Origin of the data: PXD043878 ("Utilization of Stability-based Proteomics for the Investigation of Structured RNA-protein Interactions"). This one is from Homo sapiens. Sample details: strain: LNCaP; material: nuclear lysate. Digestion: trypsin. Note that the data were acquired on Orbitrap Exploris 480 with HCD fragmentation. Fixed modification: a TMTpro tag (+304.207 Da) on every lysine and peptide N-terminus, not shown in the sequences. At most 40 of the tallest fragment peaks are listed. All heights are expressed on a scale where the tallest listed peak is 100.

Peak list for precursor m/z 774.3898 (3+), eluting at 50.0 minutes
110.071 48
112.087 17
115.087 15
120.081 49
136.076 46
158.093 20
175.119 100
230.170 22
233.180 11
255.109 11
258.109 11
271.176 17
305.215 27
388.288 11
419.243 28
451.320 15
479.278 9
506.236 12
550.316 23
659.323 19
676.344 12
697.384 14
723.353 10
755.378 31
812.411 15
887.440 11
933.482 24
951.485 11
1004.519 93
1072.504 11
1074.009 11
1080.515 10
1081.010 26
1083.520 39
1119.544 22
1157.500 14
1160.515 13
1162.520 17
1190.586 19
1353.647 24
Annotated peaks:
* 112.087 = imm. R-NH3
* 120.081 = imm. F
* 136.076 = imm. Y
* 158.093 = y1-NH3
* 175.119 = y1
* 258.109 = internal QE
* 271.176 = y2-NH3
* 305.215 = intact tag
* 419.243 = y3
* 479.278 = b2
* 506.236 = internal DRYA
* 550.316 = b3
* 659.323 = b9^2+
* 676.344 = y5
* 697.384 = b4
* 723.353 = b11^2+
* 755.378 = y13^2+
* 812.411 = b5
* 887.440 = b14^2+
* 933.482 = y8
* 951.485 = b6-NH3
* 1004.519 = y9
* 1119.544 = y10
* 1190.586 = y11
* 1353.647 = y12
Peptide matches:
  SSAFDRYADAGTVQEMLR [firm, 99%]
Modified residues: only the fixed ones | Chemical formula: C93[13C]7H158N26[15N]2O33S | Monoisotopic mass: 2320.1442 Da | Cleavages seen: 14 of 17 | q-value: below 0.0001 | Precursor neutral mass: 2320.148 Da | Order not fixed by the main ion series: S1-S2, T12-V13, M16-L17